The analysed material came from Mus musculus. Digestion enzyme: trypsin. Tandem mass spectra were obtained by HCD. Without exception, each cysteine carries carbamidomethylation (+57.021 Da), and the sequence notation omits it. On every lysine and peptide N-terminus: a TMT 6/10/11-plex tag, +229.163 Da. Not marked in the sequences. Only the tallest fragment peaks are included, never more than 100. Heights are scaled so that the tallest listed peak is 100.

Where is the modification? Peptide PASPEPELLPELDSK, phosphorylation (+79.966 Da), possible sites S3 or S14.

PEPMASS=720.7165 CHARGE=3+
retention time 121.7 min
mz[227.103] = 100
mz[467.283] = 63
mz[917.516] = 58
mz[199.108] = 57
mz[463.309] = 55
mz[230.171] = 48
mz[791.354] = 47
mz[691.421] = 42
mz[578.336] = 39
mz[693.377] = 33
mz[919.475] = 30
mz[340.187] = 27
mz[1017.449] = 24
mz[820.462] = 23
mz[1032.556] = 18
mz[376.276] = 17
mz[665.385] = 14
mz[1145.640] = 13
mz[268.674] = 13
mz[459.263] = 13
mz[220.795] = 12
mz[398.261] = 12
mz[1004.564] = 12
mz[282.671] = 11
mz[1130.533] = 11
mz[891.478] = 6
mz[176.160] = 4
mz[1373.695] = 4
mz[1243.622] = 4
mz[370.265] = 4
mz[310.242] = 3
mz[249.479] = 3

Modification at S3 explains y2 at 463.309, b5 at 791.354 and y6 at 917.516; modification at S14 does not. Localized to S3: PAS[+79.9663]PEPELLPELDSK.

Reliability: confident, 99%
Peak assignments:
227.10: int(PE)
467.28: b3-98
917.52: y6
199.11: int(PE-28)
463.31: y2
230.17: intact tag
791.35: b5
691.42: y4
578.34: y3
693.38: b5-98
919.48: b7-98
340.19: int(PEL)
1017.45: b7
820.46: y5
1032.56: b8-98
376.28: y1
1145.64: b9-98
459.26: y6^2
398.26: b2
1130.53: b8
1243.62: b9
370.27: a2